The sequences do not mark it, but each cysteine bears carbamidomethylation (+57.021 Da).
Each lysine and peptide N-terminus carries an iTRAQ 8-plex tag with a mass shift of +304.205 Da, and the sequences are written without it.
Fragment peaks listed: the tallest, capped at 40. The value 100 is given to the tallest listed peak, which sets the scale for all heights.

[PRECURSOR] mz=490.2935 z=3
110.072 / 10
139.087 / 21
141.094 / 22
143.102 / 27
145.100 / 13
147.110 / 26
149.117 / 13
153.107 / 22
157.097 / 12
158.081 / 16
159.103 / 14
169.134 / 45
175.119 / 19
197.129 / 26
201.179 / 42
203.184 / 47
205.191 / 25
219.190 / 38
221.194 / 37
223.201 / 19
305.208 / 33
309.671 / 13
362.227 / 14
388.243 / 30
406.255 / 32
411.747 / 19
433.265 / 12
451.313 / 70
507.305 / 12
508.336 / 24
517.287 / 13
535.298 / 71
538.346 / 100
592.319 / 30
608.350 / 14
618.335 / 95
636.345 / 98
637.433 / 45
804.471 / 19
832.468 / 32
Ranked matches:
  TETPVVSK - confident
Elemental formula: C51[13C]14H113N15[15N]2O20 | Mass error: -11.7 ppm | Matched intensity: 52% | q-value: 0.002 | Observed mass: 1467.859 Da
Fragment annotation: 169.134 is PV-CO internal, 197.129 is PV internal, 305.208 is intact tag, 406.255 is b1, 451.313 is y1, 507.305 is a2, 517.287 is b2-H2O, 535.298 is b2, 538.346 is y2, 608.350 is a3, 618.335 is b3-H2O, 636.345 is b3, 804.471 is a5, 832.468 is b5

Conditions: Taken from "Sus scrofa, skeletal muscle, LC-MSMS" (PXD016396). The sample derives from Sus scrofa domesticus. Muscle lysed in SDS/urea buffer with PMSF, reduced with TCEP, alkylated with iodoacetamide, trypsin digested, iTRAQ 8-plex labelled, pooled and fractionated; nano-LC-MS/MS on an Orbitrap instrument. Conditions of this sample: run type: fraction series; strain: Duroc x Landrace x Large White crossbred; material: longissimus dorsi skeletal muscle; multiplexed diets: control (1.31% lysine), lysine deficiency (0.83% lysine), lysine rescue, pooled reference; fraction: 10. Digestion was done with trypsin. Which instrument and fragmentation? Orbitrap Fusion and HCD.